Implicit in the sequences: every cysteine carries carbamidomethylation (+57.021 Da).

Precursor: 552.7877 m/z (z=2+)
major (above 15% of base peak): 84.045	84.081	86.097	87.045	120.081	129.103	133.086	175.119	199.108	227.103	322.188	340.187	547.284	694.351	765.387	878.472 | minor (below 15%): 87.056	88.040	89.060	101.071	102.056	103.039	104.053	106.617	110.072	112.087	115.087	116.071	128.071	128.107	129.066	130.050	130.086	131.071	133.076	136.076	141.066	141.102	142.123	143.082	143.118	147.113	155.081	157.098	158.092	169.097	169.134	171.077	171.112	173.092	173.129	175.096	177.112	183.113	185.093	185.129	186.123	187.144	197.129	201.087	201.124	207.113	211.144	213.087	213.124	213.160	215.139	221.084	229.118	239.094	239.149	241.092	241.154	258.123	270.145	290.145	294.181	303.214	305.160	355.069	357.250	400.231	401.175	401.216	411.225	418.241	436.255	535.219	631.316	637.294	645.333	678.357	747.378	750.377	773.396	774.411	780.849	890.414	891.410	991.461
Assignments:
147.113,y1 +K
303.214,y2 +R
418.241,y3 +D
547.284,y4 +E
694.351,y5 +F
765.387,y6 +A
878.472,y7 +I
227.103,b2 +(+26)-AE
340.187,b3 +I
411.225,b4 +A
129.103,y1-H2O
130.086,y1-NH3
400.231,y3-H2O
401.216,y3-NH3
747.378,y6-H2O
199.108,a2
185.129,IA internal
401.175,EDR internal
84.045,E-H2O immonium
84.081,K-NH3 immonium
86.097,L/I immonium
88.040,D immonium
102.056,E immonium
112.087,R-NH3 immonium
120.081,F immonium
Assignment: (+26)-AEIAFEDRK
Confidence: strong, 85%
Not ruled out: anything else [very weak, 15%]
PTMs: an acetaldehyde adduct on the N-terminus | Theoretical neutral mass: 1103.5611 Da | Error: -0.2 ppm | Share of listed intensity explained: 49% | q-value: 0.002 | Precursor neutral mass: 1103.561 Da | Order not fixed by the main ion series: A1-E2

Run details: Species listed for the study: Homo sapiens and Mus musculus. Sample conditions: strain: C2 myotubes; material: myotube lysate pull-down eluate (gel band). The proteins had been digested by trypsin. Instrument of acquisition: Q Exactive. The peak lists were processed by MaxQuant, which moves fragments of known charge to their 1+ m/z.